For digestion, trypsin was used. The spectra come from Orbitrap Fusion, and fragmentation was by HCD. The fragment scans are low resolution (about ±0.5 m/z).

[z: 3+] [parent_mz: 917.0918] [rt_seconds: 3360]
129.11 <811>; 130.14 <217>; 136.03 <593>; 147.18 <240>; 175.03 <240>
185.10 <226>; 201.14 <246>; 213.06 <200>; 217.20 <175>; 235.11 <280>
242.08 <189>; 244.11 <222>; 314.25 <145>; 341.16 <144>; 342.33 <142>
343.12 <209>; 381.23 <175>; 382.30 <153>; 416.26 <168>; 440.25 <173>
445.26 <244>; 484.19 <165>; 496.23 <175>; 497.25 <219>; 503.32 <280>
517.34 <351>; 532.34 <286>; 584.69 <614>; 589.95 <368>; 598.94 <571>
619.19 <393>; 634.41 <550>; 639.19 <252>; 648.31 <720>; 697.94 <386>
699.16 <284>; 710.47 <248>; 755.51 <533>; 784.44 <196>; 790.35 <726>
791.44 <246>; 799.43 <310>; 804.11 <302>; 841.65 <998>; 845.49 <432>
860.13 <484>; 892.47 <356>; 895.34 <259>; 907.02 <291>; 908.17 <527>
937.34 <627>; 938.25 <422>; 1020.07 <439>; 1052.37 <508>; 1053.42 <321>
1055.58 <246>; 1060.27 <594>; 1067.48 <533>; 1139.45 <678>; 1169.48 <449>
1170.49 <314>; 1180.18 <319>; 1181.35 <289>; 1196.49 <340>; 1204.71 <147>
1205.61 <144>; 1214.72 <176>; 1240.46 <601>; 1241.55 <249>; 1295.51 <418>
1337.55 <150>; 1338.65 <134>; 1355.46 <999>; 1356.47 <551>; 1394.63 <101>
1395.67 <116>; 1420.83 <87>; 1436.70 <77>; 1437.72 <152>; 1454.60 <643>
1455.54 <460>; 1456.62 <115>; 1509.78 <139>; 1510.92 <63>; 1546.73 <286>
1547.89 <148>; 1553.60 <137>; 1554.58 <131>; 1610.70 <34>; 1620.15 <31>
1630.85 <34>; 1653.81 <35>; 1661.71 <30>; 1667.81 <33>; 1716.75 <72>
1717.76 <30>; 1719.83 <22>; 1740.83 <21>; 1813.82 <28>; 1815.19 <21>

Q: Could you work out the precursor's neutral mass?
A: The m/z less the proton mass (1.00728), all multiplied by 3, is 2748.254 Da.

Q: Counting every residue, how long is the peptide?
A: 25 residues in total.

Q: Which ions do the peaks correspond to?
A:
175.03 → y1+ +R
532.34 → y4+ +GNW
619.19 → y5+ +S
790.35 → y7+ +GN
937.34 → y8+ +F
1052.37 → y9+ +D
1139.45 → y10+ +S
1240.46 → y11+ +T
1355.46 → y12+ +D
1454.60 → y13+ +V
1553.60 → y14+ +V
1716.75 → y15+ +Y
841.65 → y23+++
343.12 → b3+ +RAD
799.43 → b8+
517.34 → b10++ +SF
1196.49 → b11+ +Y
598.94 → b11++
1295.51 → b12+ +V
648.31 → b12++
1394.63 → b13+ +V
697.94 → b13++
1509.78 → b14+ +D
755.51 → b14++
1610.70 → b15+ +T
907.02 → b17++ +SD
1436.70 → y13-H2O+
129.11 → a1+
639.19 → b6-H2O+ or b12-H2O++
136.03 → Imm-Y
791.44 → y7+ isotope
938.25 → y8+ isotope
1053.42 → y9+ isotope
1241.55 → y11+ isotope
1356.47 → y12+ isotope
1455.54 → y13+ isotope
1510.92 → b14+ isotope
1554.58 → y14+ isotope
1717.76 → y15+ isotope

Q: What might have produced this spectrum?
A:
  RADKEGAASFYVVDTSDFGNSGNWR (prob. 99%)